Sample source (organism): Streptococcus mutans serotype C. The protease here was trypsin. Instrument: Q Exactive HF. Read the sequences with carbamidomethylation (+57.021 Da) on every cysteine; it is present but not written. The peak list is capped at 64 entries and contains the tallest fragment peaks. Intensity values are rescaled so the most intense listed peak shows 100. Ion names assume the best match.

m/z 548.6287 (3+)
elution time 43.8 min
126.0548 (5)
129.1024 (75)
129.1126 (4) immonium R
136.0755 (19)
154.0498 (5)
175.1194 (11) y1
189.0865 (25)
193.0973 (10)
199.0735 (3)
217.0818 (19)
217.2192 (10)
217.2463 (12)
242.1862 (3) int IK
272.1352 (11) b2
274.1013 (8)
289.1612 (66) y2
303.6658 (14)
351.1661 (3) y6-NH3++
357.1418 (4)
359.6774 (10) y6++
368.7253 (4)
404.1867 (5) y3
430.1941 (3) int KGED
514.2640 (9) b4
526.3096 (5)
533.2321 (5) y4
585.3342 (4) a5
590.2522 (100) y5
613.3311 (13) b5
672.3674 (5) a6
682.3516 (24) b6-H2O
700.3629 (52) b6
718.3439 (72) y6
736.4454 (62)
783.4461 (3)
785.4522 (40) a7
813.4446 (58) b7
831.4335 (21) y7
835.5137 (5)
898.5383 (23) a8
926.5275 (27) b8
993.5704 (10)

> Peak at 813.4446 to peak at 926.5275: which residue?
Spacing 113.0829 -> leucine or isoleucine (L/I), residue mass 113.0841.

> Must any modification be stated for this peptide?
Negative.

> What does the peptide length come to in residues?
Residues: 14.

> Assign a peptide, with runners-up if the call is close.
1. DRELVSIIKGEDNR - 99%
Further peaks fit a co-eluting peptide: SEGYSEGTVPLHTLR/3 at m/z 549.28, with b2 = 217.0818 | b3 = 274.1013 | y4 = 526.3096 | y6 = 736.4454 | y7 = 835.5137